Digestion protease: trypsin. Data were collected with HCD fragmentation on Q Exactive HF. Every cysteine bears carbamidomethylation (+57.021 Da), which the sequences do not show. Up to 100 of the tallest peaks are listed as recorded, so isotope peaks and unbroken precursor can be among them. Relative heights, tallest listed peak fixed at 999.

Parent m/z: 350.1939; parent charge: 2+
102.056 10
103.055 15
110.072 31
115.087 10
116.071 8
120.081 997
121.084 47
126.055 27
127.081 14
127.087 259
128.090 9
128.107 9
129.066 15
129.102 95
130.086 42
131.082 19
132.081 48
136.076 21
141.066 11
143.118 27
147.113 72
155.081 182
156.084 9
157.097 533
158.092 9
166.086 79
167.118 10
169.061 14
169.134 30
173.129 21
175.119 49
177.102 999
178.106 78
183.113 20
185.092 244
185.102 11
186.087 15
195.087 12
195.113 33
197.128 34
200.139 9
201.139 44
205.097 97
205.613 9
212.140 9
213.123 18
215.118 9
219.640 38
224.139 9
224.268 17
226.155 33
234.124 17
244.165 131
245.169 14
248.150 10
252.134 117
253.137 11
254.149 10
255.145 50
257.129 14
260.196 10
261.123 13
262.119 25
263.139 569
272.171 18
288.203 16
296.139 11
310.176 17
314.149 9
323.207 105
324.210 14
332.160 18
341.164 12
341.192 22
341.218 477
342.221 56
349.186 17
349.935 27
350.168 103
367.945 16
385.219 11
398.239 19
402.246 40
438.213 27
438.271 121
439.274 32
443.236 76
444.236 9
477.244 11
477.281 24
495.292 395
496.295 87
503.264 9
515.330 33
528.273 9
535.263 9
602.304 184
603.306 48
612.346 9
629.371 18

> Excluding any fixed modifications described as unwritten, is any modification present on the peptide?
No, none to report.

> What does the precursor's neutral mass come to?
698.373 Da, calculated as (m/z − 1.00728) × 2.

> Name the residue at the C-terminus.
K = lysine.

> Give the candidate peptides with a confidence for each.
GFGPPPK - near certain, 99%

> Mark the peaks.
immonium F (120.081), immonium F isotope (121.084), internal-GP-CO (127.087), internal-GP-CO isotope (128.090), y1-H2O (129.102), y1-NH3 (130.086), y1 (147.113), internal-GP (155.081), internal-GP isotope (156.084), internal-PP-CO (167.118), a2 (177.102), a2 isotope (178.106), internal-PP (195.113), b2 (205.097), y4++ (219.640), y2-H2O (226.155), a3 (234.124), y2 (244.165), y2 isotope (245.169), y5++ (248.150), internal-GPP (252.134), internal-GPP isotope (253.137), b3 (262.119), y3-H2O (323.207), y3-H2O isotope (324.210), b4-H2O (341.164), parent-H2O++ (341.192), y3 (341.218), y3 isotope (342.221), internal-GPPP (349.186), b5-H2O (438.213), y4 (438.271), y4 isotope (439.274), y5 (495.292), y5 isotope (496.295), b6-H2O (535.263)

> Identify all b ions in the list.
b2 and b3.

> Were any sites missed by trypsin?
None.

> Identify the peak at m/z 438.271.
For m/z 438.271, the assignment is y4: the last 4 residues (PPPK), charge 1+.